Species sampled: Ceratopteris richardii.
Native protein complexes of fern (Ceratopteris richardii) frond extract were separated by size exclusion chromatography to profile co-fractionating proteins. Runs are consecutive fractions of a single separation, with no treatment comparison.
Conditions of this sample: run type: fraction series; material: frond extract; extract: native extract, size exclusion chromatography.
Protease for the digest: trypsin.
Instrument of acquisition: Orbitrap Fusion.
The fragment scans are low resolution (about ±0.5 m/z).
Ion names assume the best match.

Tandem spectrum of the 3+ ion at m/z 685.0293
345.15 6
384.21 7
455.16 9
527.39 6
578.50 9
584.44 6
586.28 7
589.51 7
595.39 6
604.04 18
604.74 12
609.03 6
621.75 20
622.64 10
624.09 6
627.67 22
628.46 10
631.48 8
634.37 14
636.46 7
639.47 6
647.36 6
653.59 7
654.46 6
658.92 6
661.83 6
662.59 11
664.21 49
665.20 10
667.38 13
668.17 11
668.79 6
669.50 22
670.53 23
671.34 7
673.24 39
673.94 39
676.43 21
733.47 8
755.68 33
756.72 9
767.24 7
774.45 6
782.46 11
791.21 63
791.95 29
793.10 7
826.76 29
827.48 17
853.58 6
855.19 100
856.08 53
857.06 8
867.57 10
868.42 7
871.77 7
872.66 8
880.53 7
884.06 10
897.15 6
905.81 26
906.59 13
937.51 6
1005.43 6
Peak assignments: b4 345.15, b5-H2O 384.21, b6-H2O or y12-H2O^3 455.16, b14^2 636.46, y11^2 647.36, y5 669.50, b8 673.24, y13^2 755.68, y6 782.46, y14^2 791.21, y15^2 826.76, y7 853.58, y16^2 855.19, y17^2 905.81
Suggested sequence: GDATGAAESEIVVAIPLFHR (99%)
Mods: none | Elemental formula: C91H145N25O29 | Calculated monoisotopic mass: 2052.0640 Da | Error: +1.0 ppm | Share of listed intensity explained: 37% | Backbone bonds with an ion: 10 of 19 | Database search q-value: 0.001 | Protein match: DJ-1/PfpI domain-containing protein (KP509_32G061100, A0A8T2QU27) | Location: 6-25